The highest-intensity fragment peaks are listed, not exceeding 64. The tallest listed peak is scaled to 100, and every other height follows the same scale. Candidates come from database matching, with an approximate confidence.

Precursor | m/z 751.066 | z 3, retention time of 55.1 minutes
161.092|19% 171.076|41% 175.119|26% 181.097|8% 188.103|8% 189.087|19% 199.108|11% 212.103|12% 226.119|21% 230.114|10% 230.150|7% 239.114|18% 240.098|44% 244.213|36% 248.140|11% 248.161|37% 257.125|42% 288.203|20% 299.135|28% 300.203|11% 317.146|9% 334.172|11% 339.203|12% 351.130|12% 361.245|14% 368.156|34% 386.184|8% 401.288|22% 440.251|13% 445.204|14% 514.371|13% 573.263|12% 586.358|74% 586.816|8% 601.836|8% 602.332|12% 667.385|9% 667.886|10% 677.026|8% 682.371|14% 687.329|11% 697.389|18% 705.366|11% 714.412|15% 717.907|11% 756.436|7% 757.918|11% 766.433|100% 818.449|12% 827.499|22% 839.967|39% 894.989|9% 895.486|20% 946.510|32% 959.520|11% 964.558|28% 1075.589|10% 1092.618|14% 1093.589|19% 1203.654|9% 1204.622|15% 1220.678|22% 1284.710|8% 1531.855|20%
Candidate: STQQQFPTIQQHIQPQITK
Certainty: 0.99
PTMs: none | Formula: C99H159N29O31 | Monoisotopic mass: 2250.1757 Da | Cleavages seen: 15 of 18 | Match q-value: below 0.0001
Peak labels:
161.092|19% [a2+] 171.076|41% [b2-H2O+] 175.119|26% [unassigned] 181.097|8% [int. PT-H2O] 188.103|8% [unassigned] 189.087|19% [b2+] 199.108|11% [int. PT] 212.103|12% [int. TQ-H2O] 226.119|21% [int. QP] 230.114|10% [int. TQ] 230.150|7% [y2-H2O+] 239.114|18% [unassigned] 240.098|44% [unassigned] 244.213|36% [unassigned] 248.140|11% [unassigned] 248.161|37% [y2+] 257.125|42% [int. QQ] 288.203|20% [unassigned] 299.135|28% [b3-H2O+] 300.203|11% [unassigned] 317.146|9% [b3+] 334.172|11% [unassigned] 339.203|12% [int. IQP] 351.130|12% [unassigned] 361.245|14% [y3+] 368.156|34% [unassigned] 386.184|8% [unassigned] 401.288|22% [unassigned] 440.251|13% [int. PTIQ] 445.204|14% [b4+] 514.371|13% [unassigned] 573.263|12% [b5+] 586.358|74% [y5+] 586.816|8% [unassigned] 601.836|8% [y10-H2O++] 602.332|12% [y10-NH3++] 667.385|9% [y11++] 667.886|10% [y11++ M+1] 677.026|8% [unassigned] 682.371|14% [unassigned] 687.329|11% [unassigned] 697.389|18% [y6-NH3+] 705.366|11% [int. PTIQQH] 714.412|15% [y6+] 717.907|11% [y12++] 756.436|7% [unassigned] 757.918|11% [y13-NH3++] 766.433|100% [y13++] 818.449|12% [unassigned] 827.499|22% [y7+] 839.967|39% [y14++] 894.989|9% [y15-H2O++] 895.486|20% [y15-NH3++] 946.510|32% [unassigned] 959.520|11% [y16-NH3++] 964.558|28% [y8+] 1075.589|10% [y9-NH3+] 1092.618|14% [y9+] 1093.589|19% [unassigned] 1203.654|9% [y10-NH3+] 1204.622|15% [unassigned] 1220.678|22% [y10+] 1284.710|8% [unassigned] 1531.855|20% [y13+]

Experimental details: Sample organism: Entamoeba histolytica HM-1:IMSS. Experimental condition: strain: HM-1:IMSS; material: trophozoites; genotype: HA-EhRacM overexpression; treatment: DSP crosslinking; medium: BIS medium; extract: anti-HA co-immunoprecipitation eluate. Proteins were proteolysed with trypsin. The instrument in this experiment was Orbitrap Fusion Lumos.